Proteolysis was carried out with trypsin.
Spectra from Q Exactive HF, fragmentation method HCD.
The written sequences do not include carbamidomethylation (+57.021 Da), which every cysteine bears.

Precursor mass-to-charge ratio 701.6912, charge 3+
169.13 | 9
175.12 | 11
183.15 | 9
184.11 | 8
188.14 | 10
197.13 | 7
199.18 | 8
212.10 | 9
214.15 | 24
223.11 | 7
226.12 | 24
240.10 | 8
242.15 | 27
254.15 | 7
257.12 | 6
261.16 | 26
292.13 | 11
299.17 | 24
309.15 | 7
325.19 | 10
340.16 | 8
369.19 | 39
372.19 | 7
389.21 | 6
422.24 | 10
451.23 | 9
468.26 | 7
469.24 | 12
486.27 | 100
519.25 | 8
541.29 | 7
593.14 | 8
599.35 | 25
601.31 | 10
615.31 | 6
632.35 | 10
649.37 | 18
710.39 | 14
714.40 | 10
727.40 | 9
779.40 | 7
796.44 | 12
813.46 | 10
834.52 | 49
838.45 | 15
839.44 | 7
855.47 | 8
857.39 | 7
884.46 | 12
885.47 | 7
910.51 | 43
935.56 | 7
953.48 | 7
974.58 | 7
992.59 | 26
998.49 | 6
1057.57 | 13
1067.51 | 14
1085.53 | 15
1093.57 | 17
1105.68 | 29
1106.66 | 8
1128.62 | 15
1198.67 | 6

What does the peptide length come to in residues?
Number of residues: 18.

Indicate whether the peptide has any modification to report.
No, none to report.

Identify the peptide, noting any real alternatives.
NPPLNLFSDSYQQLPQNK (0.99)

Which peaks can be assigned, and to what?
261.16  y2 +NK
389.21  y3 +Q
486.27  y4 +P
599.35  y5 +L
727.40  y6 +Q
855.47  y7 +Q
212.10  b2 +NP
309.15  b3 +P
422.24  b4 +L
649.37  b6 +NL
796.44  b7 +F
998.49  b9 +SD
1085.53  b10 +S
372.19  y3-NH3
468.26  y4-H2O
469.24  y4-NH3
710.39  y6-NH3
838.45  y7-NH3
292.13  b3-NH3
519.25  b5-NH3
632.35  b6-NH3
779.40  b7-NH3
1067.51  b10-H2O
184.11  a2
325.19  int(PLN)
340.16  int(PQN)

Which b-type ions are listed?
b2, b3, b4, b6, b7, b9 and b10.

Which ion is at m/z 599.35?
m/z 599.35 is y5: the last 5 residues (LPQNK), charge 1+.